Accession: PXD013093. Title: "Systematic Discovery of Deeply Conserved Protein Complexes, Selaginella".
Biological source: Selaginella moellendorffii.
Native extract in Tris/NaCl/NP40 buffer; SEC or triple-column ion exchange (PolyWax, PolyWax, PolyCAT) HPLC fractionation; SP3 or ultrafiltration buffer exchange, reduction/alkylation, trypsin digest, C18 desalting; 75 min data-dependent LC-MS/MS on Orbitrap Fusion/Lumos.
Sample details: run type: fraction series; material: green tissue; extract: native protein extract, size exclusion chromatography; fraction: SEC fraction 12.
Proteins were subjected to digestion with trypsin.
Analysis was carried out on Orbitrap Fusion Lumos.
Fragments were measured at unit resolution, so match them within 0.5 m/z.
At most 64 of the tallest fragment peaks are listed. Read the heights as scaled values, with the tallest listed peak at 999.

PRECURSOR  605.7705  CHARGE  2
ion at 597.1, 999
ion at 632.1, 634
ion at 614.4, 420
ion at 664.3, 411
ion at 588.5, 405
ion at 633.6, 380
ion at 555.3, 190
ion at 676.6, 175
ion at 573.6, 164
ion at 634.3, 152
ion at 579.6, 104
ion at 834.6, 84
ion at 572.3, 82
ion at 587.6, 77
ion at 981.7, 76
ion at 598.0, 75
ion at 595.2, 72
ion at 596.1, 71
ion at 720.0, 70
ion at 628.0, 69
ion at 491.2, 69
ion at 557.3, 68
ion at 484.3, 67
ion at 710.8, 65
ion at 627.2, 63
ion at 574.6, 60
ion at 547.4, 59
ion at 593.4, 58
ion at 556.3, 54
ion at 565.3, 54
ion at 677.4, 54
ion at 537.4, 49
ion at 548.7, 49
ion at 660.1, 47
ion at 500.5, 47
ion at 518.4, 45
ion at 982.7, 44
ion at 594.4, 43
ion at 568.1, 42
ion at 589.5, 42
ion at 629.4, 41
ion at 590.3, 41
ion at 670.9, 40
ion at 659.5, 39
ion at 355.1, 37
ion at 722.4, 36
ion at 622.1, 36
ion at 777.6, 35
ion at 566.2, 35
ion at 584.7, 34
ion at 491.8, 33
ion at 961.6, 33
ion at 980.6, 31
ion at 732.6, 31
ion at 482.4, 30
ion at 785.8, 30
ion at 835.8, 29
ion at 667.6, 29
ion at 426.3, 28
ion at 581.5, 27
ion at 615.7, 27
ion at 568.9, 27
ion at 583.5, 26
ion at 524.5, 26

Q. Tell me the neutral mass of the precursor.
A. Using (m/z − 1.00728) × 2, the mass is 1209.526 Da.

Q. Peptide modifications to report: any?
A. The answer is no.

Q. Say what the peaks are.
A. 518.4 [b5-NH3], 547.4 [y4], 597.1 [p-H2O++], 659.5 [y5-NH3], 664.3 [b6], 676.6 [y5], 677.4 [y5 iso1], 777.6 [y6], 834.6 [y7], 835.8 [y7 iso1], 981.7 [y8], 982.7 [y8 iso1]

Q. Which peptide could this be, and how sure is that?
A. QTFGTEENER
Confidence in the match: fairly high, 90%

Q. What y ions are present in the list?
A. y4, y5, y6, y7 and y8.

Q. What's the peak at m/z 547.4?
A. The m/z 547.4 peak is y4, meaning the last 4 residues (ENER), charge 1+.

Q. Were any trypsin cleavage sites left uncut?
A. No site was missed.